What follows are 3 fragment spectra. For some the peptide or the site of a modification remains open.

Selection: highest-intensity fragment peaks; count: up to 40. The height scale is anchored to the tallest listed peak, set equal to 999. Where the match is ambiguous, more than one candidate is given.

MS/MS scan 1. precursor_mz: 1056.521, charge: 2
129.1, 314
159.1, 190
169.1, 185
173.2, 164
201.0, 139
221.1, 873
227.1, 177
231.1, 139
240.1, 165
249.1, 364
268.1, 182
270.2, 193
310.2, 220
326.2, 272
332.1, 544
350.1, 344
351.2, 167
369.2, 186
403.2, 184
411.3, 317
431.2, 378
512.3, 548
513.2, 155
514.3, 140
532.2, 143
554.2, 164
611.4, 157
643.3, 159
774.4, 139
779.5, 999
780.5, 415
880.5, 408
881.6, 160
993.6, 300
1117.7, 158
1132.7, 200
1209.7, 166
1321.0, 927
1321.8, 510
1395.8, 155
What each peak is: {"b3": 332.1, "b4": 403.2, "b8": 880.5, "y1-H2O": 129.1, "b2-H2O": 227.1, "b8 iso1": 881.6}
Top candidate: FPSAQHLVQAGFM(ox)TPAEHK (55%)

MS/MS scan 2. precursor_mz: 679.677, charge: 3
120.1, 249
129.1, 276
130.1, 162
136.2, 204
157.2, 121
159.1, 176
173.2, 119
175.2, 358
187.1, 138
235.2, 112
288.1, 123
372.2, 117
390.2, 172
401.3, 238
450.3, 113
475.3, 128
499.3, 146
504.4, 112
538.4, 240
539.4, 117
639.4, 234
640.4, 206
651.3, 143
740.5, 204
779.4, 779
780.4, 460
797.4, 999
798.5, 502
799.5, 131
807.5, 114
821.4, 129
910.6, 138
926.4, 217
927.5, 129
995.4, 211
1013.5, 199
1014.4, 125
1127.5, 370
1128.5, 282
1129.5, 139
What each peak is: {"y1": 175.2, "y2": 288.1, "y3": 401.3, "y4": 538.4, "y5": 639.4, "y6": 740.5, "y7": 797.4, "y8": 910.6, "b2": 129.1, "b4": 372.2, "b7": 779.4, "b7++": 390.2, "b8": 926.4, "b9": 1013.5, "b10": 1127.5, "y1-H2O": 157.2, "b9-H2O": 995.4, "imm(F)": 120.1, "imm(Y)": 136.2, "b7 iso1": 780.4, "y7 iso1": 798.5, "b8 iso1": 927.5, "b9 iso1": 1014.4, "b10 iso1": 1128.5}
Top candidate: AGSRYEDFSNLGTTHLLR (99%)
PTMs: none; Protein's organism: Homo sapiens

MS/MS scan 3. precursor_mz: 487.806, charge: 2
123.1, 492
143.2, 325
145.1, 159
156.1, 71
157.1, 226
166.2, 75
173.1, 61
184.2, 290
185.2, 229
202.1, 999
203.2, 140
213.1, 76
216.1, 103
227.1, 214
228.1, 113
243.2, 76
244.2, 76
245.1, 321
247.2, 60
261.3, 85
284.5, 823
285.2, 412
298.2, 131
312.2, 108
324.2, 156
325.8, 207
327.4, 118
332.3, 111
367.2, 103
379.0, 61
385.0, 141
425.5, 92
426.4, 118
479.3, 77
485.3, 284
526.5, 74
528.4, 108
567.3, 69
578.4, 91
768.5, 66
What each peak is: {"y2": 261.3, "y3": 332.3, "y5": 578.4, "b3": 298.2, "y2-H2O": 243.2, "y2-NH3": 244.2, "a2": 157.1}
Top candidate: AILVVFANK (90%)
PTMs: none; Protein's organism: Homo sapiens

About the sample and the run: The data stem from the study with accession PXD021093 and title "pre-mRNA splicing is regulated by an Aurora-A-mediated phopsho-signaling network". Sampled organism(s): Homo sapiens. The protease here was trypsin. The peptides were measured on Orbitrap Fusion. Fragment tolerance: 0.5 m/z.